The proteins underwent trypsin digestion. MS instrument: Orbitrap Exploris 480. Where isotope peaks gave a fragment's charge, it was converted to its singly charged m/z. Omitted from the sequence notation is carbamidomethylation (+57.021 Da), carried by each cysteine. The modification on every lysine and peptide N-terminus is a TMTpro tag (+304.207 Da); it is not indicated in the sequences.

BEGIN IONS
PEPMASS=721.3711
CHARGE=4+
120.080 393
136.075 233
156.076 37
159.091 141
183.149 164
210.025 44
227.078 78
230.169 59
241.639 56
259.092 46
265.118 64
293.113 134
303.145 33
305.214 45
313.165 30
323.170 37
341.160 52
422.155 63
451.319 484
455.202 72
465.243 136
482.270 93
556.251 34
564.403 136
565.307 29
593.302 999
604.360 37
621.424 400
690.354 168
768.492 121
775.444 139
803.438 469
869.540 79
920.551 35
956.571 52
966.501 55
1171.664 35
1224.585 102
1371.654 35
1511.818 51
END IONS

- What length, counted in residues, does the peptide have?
  The peptide is 19 residues long.

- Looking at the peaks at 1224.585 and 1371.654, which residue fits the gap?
  Observed difference: 147.069. Matching residue: phenylalanine (F). Residue mass: 147.068.

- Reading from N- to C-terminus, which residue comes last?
  The residue is lysine (K).

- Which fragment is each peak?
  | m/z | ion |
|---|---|
| 451.319 | y1 +K |
| 564.403 | y2 +L |
| 621.424 | y3 +G |
| 768.492 | y4 +F |
| 869.540 | y5 +T |
| 956.571 | y6 +S |
| 1171.664 | y8 +NT |
| 1511.818 | y11 +PGW |
| 465.243 | b1 +C |
| 593.302 | b2 +Q |
| 690.354 | b3 +P |
| 803.438 | b4 +I |
| 966.501 | b5 +Y |
| 1224.585 | b7 +EE |
| 1371.654 | b8 +F |
| 565.307 | a2 |
| 775.444 | a4 |
| 259.092 | internal EE |
| 265.118 | internal YE-CO |
| 293.113 | internal YE |
| 341.160 | internal PGW |
| 422.155 | internal YEE |
| 455.202 | internal PGWN |
| 556.251 | internal PGWNT |
| 120.080 | immonium F |
| 136.075 | immonium Y |
| 159.091 | immonium W |
| 305.214 | cleaved tag |

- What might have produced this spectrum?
  CQPIYEEFPGWNTSTFGLK
Conf.: very high